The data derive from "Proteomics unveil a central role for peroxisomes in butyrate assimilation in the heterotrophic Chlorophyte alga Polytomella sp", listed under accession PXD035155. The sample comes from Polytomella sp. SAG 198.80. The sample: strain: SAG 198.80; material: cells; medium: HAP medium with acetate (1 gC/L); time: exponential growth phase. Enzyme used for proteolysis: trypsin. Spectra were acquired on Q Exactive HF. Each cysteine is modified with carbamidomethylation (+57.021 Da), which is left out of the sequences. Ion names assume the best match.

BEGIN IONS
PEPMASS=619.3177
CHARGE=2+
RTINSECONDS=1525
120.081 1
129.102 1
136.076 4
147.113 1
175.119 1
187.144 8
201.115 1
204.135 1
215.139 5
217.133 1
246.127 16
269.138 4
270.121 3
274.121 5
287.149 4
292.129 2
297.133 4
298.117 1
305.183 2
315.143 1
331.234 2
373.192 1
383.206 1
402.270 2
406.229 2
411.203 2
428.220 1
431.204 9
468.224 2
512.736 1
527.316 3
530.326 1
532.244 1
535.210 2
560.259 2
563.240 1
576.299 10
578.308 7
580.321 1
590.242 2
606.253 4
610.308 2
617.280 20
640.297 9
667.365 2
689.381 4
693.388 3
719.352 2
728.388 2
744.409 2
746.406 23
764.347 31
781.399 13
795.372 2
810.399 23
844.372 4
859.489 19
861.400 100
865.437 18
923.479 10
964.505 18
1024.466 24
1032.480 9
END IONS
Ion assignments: 147.11 y(1) | 331.23 y(3) | 402.27 y(4) | 530.33 y(5) | 693.39 y(6) | 865.44 y(8) | 964.51 y(9) | 274.12 b(2) | 373.19 b(3) | 129.10 y(1)-H2O | 246.13 a(2) | 610.31 precursor-H2O²⁺ | 136.08 imm Y
Peptide matches:
* CLVGDYQAALK 0.95
Modified residues: only the fixed ones
Chemical formula: C54H88N14O17S
Theoretical neutral mass: 1236.6173 Da
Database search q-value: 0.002
Neutral mass: 1236.621 Da
Residues whose order the peaks leave open: C1-L2, G4-D5, A9-L10
Apparently also in the isolation window: TLYPFGQCPR [z=2] - 175.12 y(1) | 215.14 b(2) | 560.26 y(4) | 617.28 y(5) | 764.35 y(6) | 861.40 y(7) | 1024.47 y(8)